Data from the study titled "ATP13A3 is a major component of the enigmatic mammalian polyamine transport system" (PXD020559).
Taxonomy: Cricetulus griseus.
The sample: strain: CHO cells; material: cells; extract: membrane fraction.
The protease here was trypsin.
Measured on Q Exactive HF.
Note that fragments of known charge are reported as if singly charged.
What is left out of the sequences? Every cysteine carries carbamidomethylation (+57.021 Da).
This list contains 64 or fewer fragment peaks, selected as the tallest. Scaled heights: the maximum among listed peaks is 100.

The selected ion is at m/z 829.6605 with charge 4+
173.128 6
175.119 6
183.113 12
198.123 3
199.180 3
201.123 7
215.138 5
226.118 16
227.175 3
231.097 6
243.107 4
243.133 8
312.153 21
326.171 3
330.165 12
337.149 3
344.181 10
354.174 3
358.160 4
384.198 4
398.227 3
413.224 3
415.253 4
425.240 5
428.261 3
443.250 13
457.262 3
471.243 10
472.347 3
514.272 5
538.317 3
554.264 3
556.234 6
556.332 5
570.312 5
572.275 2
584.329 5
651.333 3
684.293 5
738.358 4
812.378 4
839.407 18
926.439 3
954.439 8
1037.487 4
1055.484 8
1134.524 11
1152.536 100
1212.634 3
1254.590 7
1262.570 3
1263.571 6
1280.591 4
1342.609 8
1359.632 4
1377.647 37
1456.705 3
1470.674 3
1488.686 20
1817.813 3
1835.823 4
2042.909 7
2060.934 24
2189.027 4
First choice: VTELIESLNQKPQSAGDQPQPTDTSHTTHR (prob. 0.99)
Mods: none
Chemical formula: C138H223N43O52
Monoisotopic mass: 3314.6127 Da
Error: +0.1 ppm
Bonds covered: 18 of 29
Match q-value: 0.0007
Observed mass: 3314.613 Da
Annotated peaks: y(10) 1152.536; y(12) 1377.647; y(19) 2060.934; b(3)-H2O 312.153; y(13)-NH3 1488.686; y(7) 839.407; PQ internal 226.118; b(4) 443.250; b(2)-H2O 183.113; b(3) 330.165; y(10)-H2O 1134.524; TEL internal 344.181; y(9) 1055.484; y(8) 954.439; EL internal 243.133; b(2) 201.123; y(19)-H2O 2042.909; TE internal 231.097; y(1) 175.119; a(2) 173.128; PQSAGD internal 556.234; y(11)-NH3 1263.571; b(5) 556.332; y(4) 514.272; b(4)-H2O 425.240; EL-CO internal 215.138; y(6) 738.358; y(17) 1835.823; y(20) 2189.027; NQ internal 243.107; a(4) 415.253; y(11) 1280.591; y(12)-H2O 1359.632; y(3) 413.224; y(17)-H2O 1817.813; y(5) 651.333; LI-CO internal 199.180; LI internal 227.175; QPQ internal 354.174; b(5)-H2O 538.317; PQ-CO internal 198.123; y(5)++ 326.171; TELI internal 457.262